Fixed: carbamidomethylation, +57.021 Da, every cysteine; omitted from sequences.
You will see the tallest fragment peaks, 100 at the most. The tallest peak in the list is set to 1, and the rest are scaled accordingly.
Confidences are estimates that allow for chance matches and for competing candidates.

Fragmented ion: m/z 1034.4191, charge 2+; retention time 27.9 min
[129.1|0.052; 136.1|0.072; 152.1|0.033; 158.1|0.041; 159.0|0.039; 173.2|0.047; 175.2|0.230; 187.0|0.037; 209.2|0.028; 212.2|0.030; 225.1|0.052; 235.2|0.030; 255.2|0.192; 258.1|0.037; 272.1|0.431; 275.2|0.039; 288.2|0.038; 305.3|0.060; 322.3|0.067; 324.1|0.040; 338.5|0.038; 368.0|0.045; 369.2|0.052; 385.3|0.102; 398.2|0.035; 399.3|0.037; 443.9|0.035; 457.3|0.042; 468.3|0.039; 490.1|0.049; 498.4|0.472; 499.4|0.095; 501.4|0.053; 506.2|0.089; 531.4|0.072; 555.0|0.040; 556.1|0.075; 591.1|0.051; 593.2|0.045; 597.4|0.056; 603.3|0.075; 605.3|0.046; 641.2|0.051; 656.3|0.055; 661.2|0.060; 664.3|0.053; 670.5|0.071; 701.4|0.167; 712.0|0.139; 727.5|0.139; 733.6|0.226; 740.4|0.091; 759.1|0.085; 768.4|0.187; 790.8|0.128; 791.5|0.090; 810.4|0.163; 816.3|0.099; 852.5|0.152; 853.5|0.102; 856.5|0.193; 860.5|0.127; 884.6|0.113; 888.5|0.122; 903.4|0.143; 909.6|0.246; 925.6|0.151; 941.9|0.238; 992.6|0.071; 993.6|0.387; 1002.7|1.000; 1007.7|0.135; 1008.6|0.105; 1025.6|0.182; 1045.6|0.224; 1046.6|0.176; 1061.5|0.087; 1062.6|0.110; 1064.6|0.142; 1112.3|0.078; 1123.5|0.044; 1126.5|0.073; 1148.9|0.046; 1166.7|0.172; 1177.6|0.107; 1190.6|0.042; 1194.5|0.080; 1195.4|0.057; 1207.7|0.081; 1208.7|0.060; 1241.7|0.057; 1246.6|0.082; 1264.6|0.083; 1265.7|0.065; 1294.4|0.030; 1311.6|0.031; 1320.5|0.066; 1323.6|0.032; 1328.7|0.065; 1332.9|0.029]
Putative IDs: {"ADADDDHSDHDM(ox)GGDIIPR": "99%"}
Modified residues: oxidation on M12
Explained intensity: 29%
Backbone bonds with an ion: 13 of 18
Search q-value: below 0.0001
Protein's organism: Mycolicibacterium smegmatis
Order taken from the database: A1-D2, H10-D11, G14-D15
Peak identities: 175.2 is y(1), 272.1 is y(2), 385.3 is y(3), 498.4 is y(4), 670.5 is y(6), 727.5 is y(7), 1126.5 is y(10), 1241.7 is y(11), 1328.7 is y(12), 733.6 is y(13)++, 187.0 is b(2), 258.1 is b(3), 603.3 is b(6), 740.4 is b(7), 1194.5 is b(11), 158.1 is y(1)-NH3, 255.2 is y(2)-NH3, 856.5 is y(8)-H2O, 1311.6 is y(12)-NH3, 1061.5 is b(10)-H2O, 1323.6 is b(12)-H2O, 1025.6 is prec-H2O++, 499.4 is y(4) 13C, 1195.4 is b(11) 13C

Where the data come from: The sample originates from Mycolicibacterium smegmatis. Experimental condition: material: whole cells; medium: Middlebrook 7H9; time: mid-exponential phase (OD600 0.8); genotype: wild type. Digestion was done with trypsin. MS/MS acquired on Orbitrap Fusion. MS2 resolution: low (0.5 m/z tolerance).